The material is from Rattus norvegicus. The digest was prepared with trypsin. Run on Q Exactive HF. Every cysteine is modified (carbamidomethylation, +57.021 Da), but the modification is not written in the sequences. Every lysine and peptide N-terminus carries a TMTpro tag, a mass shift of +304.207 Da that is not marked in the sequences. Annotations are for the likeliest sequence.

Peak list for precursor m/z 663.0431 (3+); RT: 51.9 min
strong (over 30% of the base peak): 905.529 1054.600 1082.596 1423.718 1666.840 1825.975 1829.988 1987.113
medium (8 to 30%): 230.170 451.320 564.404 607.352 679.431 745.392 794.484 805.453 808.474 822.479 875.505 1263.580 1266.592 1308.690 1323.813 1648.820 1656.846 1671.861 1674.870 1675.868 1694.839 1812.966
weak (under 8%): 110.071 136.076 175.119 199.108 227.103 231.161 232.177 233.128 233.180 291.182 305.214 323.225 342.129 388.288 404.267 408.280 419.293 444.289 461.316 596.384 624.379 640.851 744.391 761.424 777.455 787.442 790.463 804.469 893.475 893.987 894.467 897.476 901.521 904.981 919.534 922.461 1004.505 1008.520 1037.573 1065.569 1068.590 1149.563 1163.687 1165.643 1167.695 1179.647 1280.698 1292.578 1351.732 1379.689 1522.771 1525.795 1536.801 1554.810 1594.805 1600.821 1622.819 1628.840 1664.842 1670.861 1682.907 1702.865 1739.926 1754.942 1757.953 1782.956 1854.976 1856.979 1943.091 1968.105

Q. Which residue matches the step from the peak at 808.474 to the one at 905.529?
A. Gap 97.055: proline (P), residue mass 97.053.

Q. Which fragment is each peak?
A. y1 +K at 451.320; y2 +L at 564.404; y3 +D at 679.431; y4 +E at 808.474; y5 +P at 905.529; y6 +Y at 1068.590; y7 +P at 1165.643; b1 +R at 461.316; b1 2+ at 231.161; b2 +Y at 624.379; b4 +PT at 822.479; b5 +P at 919.534; b6 +Y at 1082.596; b7 +P at 1179.647; b8 +E at 1308.690; b9 +D at 1423.718; b10 +L at 1536.801; y4-H2O at 790.463; b2-NH3 at 607.352; b4-H2O at 804.469; b4-NH3 at 805.453; b5-H2O at 901.521; b6-NH3 at 1065.569; a2 at 596.384; a4 at 794.484; a6 at 1054.600; a8 at 1280.698; p at 1987.113; internal PED at 342.129; Imm-Y at 136.076; whole tag at 305.214

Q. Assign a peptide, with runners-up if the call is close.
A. RYPTPYPEDLK (prob. 0.99)

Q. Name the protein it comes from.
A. Leucine-rich repeat-containing protein 7 (Lrrc7, P70587), residues 567 to 577 (not unique: other genes encoding it, 3).

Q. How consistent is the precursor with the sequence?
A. Computed m/z 663.0430, giving +0.2 ppm error.

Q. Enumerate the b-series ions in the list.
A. b1, b2, b4, b5, b6, b7, b8, b9 and b10.

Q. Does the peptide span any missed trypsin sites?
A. 1 missed, following R1.